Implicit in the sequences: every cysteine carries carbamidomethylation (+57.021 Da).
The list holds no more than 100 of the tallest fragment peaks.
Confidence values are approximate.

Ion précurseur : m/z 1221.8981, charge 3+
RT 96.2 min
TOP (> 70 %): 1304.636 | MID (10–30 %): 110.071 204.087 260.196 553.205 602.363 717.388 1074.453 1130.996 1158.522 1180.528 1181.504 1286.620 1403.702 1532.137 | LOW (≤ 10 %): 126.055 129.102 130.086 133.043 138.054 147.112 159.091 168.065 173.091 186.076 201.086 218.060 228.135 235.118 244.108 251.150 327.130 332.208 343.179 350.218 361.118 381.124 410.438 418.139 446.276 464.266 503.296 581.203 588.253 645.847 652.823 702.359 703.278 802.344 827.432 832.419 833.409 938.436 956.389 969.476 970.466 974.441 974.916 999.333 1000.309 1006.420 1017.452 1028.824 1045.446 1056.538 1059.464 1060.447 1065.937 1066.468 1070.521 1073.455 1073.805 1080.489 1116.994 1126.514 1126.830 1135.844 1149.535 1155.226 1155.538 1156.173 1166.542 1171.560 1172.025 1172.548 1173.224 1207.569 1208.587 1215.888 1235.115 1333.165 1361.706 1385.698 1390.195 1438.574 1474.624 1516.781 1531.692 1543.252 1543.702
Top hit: AECGYGSCNPVKDDMINVHLVPHTHDDVGWLK
Confidence: 0.99
Mods: only the fixed ones; Chemical formula: C158H239N45O50S3; Precursor error: +0.5 ppm; Share of listed intensity explained: 64%; Cleavages seen: 23 of 31; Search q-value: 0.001; Precursor neutral mass: 3662.672 Da; Cleavage: one end was not made by the enzyme; Order not shown by the fragments: A1-E2, G6-C8, P10-V11, K12-D13, D14-N17
Assignments:
imm(H)	110.07
y1-H2O	129.10
y1-NH3	130.09
imm(C(cam))	133.04
y1	147.11
imm(W)	159.09
a2	173.09
b2	201.09
internal CG	218.06
internal IN	228.14
internal PH	235.12
internal GW	244.11
internal HL	251.15
y2	260.20
internal VGW	343.18
internal VHL	350.22
b3	361.12
internal CGY	381.12
b4	418.14
y3	446.28
y4	503.30
a5	553.21
b5	581.20
internal PHTHD	588.25
y5	602.36
y11 2+	652.82
y12 2+	702.36
internal PHTHDD	703.28
y6	717.39
y14 2+	827.43
y7	832.42
b17 2+	956.39
y8	969.48
b9	999.33
b19-NH3 2+	1065.94
y9	1070.52
b19 2+	1074.45
b20 2+	1131.00
b21-NH3 2+	1172.03
b21 2+	1180.53
y10	1207.57
parent-H2O 3+	1215.89
y21 2+	1235.12
y11-H2O	1286.62
y11	1304.64
y23 2+	1333.17
y12-H2O	1385.70
y24 2+	1390.20
y12	1403.70
b13	1438.57
y13	1516.78

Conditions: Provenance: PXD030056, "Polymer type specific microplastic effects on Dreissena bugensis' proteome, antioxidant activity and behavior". The material is from Dreissena rostriformis bugensis. Experimental condition: material: digestive gland. Protease used: trypsin. Instrument of acquisition: Q Exactive HF-X.